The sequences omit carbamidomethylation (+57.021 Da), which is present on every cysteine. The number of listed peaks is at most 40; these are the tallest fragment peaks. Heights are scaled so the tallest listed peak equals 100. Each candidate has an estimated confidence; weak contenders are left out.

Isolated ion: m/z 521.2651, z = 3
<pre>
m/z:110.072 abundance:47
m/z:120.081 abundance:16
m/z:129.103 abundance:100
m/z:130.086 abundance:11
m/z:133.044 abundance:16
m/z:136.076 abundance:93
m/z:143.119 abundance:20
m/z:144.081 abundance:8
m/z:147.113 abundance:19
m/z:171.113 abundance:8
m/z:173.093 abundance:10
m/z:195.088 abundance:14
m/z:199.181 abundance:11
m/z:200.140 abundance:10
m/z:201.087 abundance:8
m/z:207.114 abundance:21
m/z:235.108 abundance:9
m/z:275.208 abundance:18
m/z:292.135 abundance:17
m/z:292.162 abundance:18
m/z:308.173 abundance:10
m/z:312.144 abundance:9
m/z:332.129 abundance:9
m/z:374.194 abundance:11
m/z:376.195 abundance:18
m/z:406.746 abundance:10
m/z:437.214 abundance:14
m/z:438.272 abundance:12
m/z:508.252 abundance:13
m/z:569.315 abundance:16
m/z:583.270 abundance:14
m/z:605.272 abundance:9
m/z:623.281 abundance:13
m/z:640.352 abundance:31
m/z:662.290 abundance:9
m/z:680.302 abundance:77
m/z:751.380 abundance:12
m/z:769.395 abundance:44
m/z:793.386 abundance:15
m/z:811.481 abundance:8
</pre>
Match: HGIEADGIEAMYKK (prob. 99%)
Modified residues: none
Error: +8.2 ppm
Neutral mass: 1560.773 Da
Residues the ladder does not order: H1-G2
What each peak is: y1-H2O = 129.103 | Imm-Y = 136.076 | b7 = 680.302 | Imm-H = 110.072 | y6 = 769.395 | y5 = 640.352 | int(GI-CO) = 143.119 | y1 = 147.113 | y6-H2O++ = 376.195 | y2 = 275.208 | y4 = 569.315 | b8 = 793.386 | b4 = 437.214 | b2 = 195.088 | b5 = 508.252 | b6 = 623.281 | y3 = 438.272 | y6-H2O = 751.380 | y1-NH3 = 130.086 | b3 = 308.173 | int(EA-CO) = 173.093 | b7-H2O = 662.290 | int(EAM) = 332.129 | b6++ = 312.144 | b6-H2O = 605.272 | int(EA) = 201.087 | int(GI) = 171.113

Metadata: The origin of the sample is Nematostella vectensis. Experimental condition: material: whole polyps (3 females pooled); strain: North Carolina population; treatment: control (20 °C, normal conditions). Digest: trypsin. Fragmentation was carried out by HCD, with Q Exactive as the instrument.